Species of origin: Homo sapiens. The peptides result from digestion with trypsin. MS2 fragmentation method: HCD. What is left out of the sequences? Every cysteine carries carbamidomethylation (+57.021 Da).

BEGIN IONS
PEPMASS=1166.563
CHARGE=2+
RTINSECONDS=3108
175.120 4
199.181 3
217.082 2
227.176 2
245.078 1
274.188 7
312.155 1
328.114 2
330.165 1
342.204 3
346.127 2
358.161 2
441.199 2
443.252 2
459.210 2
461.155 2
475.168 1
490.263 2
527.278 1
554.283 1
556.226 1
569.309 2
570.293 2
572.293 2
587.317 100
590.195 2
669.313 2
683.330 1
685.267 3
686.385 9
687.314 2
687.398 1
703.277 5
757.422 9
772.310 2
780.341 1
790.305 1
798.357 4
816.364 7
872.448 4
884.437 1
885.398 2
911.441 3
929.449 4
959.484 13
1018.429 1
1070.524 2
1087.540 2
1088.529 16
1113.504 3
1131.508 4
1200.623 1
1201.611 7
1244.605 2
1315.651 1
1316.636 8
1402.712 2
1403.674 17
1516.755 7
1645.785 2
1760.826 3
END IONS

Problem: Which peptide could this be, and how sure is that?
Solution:
#1 LLDTEDELSDIQ(+0.98)SDAVPSEVR: firm

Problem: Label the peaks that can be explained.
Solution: 175.12: y1, 274.19: y2, 490.26: y4, 587.32: y5, 686.39: y6, 757.42: y7, 872.45: y8, 959.48: y9, 1088.53: y10, 1201.61: y11, 1316.64: y12, 1403.67: y13, 1516.76: y14, 1645.79: y15, 1760.83: y16, 227.18: b2, 342.20: b3, 443.25: b4, 572.29: b5, 816.36: b7, 929.45: b8, 1131.51: b10, 1244.61: b11, 569.31: y5-18, 570.29: y5-17, 1070.52: y10-18, 554.28: b5-18, 669.31: b6-18, 798.36: b7-18, 911.44: b8-18, 1113.50: b10-18, 199.18: a2, 217.08: int. DT, 245.08: int. ED, 312.16: int. LDT-18, 328.11: int. DTE-18, 330.17: int. LDT, 346.13: int. DTE, 358.16: int. DEL, 459.21: int. LDTE, 461.16: int. DTED, 475.17: int. TEDE

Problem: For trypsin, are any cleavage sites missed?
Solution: None were missed.

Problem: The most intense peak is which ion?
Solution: m/z 587.317, ion y5, the last 5 residues (PSEVR), charge 1+.

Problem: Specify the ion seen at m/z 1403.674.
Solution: m/z 1403.674 corresponds to y13, i.e. the last 13 residues (SDIQSDAVPSEVR), charge 1+.